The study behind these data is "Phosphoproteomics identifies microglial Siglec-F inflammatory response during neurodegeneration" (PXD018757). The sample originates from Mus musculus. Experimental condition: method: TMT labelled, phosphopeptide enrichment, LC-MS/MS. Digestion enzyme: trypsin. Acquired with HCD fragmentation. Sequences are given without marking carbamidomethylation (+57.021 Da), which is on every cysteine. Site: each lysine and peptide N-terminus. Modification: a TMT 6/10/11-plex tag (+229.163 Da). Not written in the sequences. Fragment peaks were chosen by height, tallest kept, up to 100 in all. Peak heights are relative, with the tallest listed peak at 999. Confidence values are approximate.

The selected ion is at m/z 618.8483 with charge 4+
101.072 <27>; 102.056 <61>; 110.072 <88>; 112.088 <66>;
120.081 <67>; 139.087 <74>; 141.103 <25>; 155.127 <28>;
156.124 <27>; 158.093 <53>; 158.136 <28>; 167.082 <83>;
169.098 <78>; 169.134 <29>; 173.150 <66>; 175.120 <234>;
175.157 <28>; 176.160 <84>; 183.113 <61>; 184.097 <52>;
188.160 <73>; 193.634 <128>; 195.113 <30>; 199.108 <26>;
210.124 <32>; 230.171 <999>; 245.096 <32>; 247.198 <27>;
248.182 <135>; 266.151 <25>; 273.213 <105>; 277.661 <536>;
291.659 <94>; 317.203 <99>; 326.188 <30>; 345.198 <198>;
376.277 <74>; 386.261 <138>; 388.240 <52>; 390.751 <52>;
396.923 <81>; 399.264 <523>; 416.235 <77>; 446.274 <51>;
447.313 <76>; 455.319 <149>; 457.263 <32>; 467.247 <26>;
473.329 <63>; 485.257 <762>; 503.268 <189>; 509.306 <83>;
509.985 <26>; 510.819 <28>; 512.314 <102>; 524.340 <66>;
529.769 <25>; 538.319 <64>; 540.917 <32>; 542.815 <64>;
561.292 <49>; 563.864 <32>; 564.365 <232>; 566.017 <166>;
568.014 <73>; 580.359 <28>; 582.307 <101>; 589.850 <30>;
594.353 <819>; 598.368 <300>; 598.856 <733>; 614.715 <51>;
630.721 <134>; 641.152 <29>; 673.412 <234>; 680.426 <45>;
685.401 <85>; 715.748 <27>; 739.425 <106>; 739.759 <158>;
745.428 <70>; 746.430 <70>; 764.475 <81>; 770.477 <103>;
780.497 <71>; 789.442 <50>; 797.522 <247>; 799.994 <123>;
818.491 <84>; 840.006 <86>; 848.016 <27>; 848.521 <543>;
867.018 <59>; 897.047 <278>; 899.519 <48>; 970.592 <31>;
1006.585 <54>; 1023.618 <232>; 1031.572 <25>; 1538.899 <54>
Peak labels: 175.120 -> y1; 797.522 -> y5; 399.264 -> y5++; 1023.618 -> y7; 512.314 -> y7++; 764.475 -> y9++; 509.985 -> y9+++; 799.994 -> y10++; 848.521 -> y11++; 566.017 -> y11+++; 897.047 -> y12++; 598.368 -> y12+++; 630.721 -> y13+++; 345.198 -> b1; 416.235 -> b2; 158.093 -> y1-NH3; 780.497 -> y5-NH3; 390.751 -> y5-NH3++; 1006.585 -> y7-NH3; 840.006 -> y11-NH3++; 485.257 -> b3-H3PO4; 582.307 -> b4-H3PO4; 789.442 -> b11-H3PO4++; 317.203 -> a1; 388.240 -> a2; 594.353 -> prec-H3PO4++++; 141.103 -> int. PA-CO; 169.098 -> int. PA; 195.113 -> int. PP; 266.151 -> int. PPA; 455.319 -> int. KP; 770.477 -> int. PPAFK; 899.519 -> int. PAFKPE; 102.056 -> E immonium; 112.088 -> R-NH3 immonium; 120.081 -> F immonium; 230.171 -> intact tag
Rank 1: DAS[Phospho]PPPAFKPEPPKAR (99%)
Mods: phosphorylation on S3
Formula: C102[13C]12H182N24[15N]3O31P
Calculated monoisotopic mass: 2471.3546 Da
Error: +3.8 ppm
Share of listed intensity explained: 57%
Backbone bonds with an ion: 10 of 15
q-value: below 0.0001
Neutral mass: 2471.364 Da
Order taken from the database: F8-K9, P10-E11, P12-A15